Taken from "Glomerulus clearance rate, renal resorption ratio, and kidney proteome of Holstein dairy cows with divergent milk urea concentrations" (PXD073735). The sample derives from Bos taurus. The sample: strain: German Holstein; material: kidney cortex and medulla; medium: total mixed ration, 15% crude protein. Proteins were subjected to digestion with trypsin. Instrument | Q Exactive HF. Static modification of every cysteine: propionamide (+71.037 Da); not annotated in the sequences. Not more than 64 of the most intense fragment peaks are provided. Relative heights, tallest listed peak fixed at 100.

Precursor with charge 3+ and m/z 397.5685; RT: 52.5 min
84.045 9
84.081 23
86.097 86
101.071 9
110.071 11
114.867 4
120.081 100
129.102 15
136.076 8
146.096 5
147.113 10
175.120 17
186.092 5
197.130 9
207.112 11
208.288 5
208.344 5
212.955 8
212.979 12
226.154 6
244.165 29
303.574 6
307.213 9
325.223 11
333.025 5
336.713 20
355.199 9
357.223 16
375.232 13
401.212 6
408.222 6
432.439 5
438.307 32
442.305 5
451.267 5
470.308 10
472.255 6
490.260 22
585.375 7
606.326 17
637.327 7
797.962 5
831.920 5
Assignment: KPVLFSFQPK (secure)
Elemental formula: C59H91N13O13
Intensity explained: 65%
Cleavages seen: 7 of 9
Assignments: Imm-F (120.08); Imm-L/I (86.10); b4 (438.31); y2 (244.17); Imm-K-NH3 (84.08); b6++ (336.71); y5 (606.33); y1-H2O (129.10); b3 (325.22); y1 (147.11); y3-NH3 (355.20); Imm-Q (101.07); b3-H2O (307.21); Imm-Q-NH3 (84.05); internal PV (197.13); b5 (585.38); b2 (226.15)